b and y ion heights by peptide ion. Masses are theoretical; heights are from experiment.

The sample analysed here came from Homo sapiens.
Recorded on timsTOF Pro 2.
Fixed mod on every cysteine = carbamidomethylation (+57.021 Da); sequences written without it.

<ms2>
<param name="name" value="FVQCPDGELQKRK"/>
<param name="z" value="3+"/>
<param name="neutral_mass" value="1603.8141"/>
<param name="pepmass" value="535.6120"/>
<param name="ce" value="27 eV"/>
<mzs>1070.595 973.543 858.516 804.334 801.494 729.380 679.846 672.452 615.817 535.801 535.233 375.203 303.214</mzs>
<intensities>559 636 610 491 1000 398 848 381 822 508 466 466 373</intensities>
<ion>"y9" "y8" "y7" "b7" "y6" "y12++" "y11++" "y5" "y10++" "y9++" "b4" "b3" "y2"</ion>
</ms2>

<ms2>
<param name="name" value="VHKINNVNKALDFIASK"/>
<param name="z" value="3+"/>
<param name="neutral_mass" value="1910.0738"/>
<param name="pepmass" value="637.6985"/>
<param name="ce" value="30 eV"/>
<mzs>1205.689 1106.620 992.578 864.483 839.475 837.981 805.468 793.445 773.933 680.361 565.334 559.825 524.307 460.259 305.182 237.135 234.145</mzs>
<intensities>195 390 431 103 349 1000 287 405 400 292 456 246 97 400 431 543 400</intensities>
<ion>"y11" "y10" "y9" "y8" "b15++" "y15++" "b7" "y7" "y14++" "y6" "y5" "b10++" "b9++" "b8++" "y3" "b2" "y2"</ion>
</ms2>

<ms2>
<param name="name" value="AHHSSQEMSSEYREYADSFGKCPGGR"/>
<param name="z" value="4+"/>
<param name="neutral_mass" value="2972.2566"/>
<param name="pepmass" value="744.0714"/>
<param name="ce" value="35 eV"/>
<mzs>1314.558 1271.042 1150.469 1098.975 1048.424 1004.908 989.939 947.395 908.368 777.327 765.823 731.362 674.340 657.798 648.285 546.245 483.235 454.688 433.194 386.215 209.103</mzs>
<intensities>425 325 56 481 413 525 506 812 331 319 469 506 556 556 319 337 1000 788 344 413 488</intensities>
<ion>"y23++" "y22++" "b20++" "y19++" "b18++" "b17++" "y17++" "b16++" "b8" "b7" "b13++" "y7" "y6" "y12++" "b6" "y5" "y9++" "b8++" "b4" "y4" "b2"</ion>
</ms2>

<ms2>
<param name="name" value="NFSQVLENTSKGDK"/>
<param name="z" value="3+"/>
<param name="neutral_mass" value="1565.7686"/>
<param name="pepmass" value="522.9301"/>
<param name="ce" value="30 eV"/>
<mzs>689.362 653.325 635.336 447.256 439.714</mzs>
<intensities>361 555 452 1000 503</intensities>
<ion>"b6" "b12++" "y6" "y4" "y8++"</ion>
</ms2>